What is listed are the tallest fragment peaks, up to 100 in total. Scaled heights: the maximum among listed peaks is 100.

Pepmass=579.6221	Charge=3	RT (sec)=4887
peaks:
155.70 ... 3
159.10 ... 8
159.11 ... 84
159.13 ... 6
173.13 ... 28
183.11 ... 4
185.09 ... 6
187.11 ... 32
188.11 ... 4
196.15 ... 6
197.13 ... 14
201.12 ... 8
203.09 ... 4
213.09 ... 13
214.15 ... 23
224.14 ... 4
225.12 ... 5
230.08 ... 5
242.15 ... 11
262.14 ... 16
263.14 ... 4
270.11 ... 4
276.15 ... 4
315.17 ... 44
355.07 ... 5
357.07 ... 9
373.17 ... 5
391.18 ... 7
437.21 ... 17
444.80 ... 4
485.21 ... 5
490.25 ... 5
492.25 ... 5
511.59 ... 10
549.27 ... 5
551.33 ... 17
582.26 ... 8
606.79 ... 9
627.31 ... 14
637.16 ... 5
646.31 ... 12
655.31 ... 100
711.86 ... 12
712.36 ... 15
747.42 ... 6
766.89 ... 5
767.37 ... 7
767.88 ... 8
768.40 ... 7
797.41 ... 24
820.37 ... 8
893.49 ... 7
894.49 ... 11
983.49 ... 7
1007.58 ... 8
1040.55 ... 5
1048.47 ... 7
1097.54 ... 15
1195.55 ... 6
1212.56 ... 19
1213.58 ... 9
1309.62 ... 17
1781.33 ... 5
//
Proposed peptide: SVQLPDGGWGLHVEDK (0.99)
Modifications: none
Chemical formula: C77H117N21O25
Theoretical neutral mass: 1735.8529 Da
Bonds covered: 11 of 15
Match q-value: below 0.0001
Protein match: Terpene cyclase/mutase family member (Lss, G3H8Y0)
Protein positions: 135-150
Precursor neutral mass: 1735.844 Da
Annotated peaks:
m/z 159.11: a2
m/z 185.09: int(PD-CO)
m/z 187.11: b2
m/z 188.11: b2 isotope
m/z 213.09: int(PD)
m/z 214.15: int(QL-CO)
m/z 230.08: int(DGG)
m/z 242.15: int(QL)
m/z 262.14: y2
m/z 270.11: int(PDG)
m/z 315.17: b3
m/z 373.17: y3-H2O
m/z 391.18: y3
m/z 490.25: y4
m/z 492.25: y8(2+)
m/z 549.27: y10(2+)
m/z 606.79: y11(2+)
m/z 627.31: y5
m/z 646.31: y12-H2O(2+)
m/z 655.31: y12(2+)
m/z 711.86: y13(2+)
m/z 712.36: y13(2+) isotope
m/z 766.89: y14-H2O(2+)
m/z 767.37: y14-NH3(2+)
m/z 797.41: y7
m/z 983.49: y8
m/z 1097.54: y10
m/z 1195.55: y11-NH3
m/z 1212.56: y11
m/z 1309.62: y12

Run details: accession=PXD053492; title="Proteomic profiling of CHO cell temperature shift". Material from Cricetulus griseus was analysed. Sample details: strain: CHO-K1 (monoclonal antibody producing); material: cells; medium: SFM-II; treatment: temperature shift to 31 °C. The protease here was trypsin. Setup: Orbitrap Eclipse, HCD.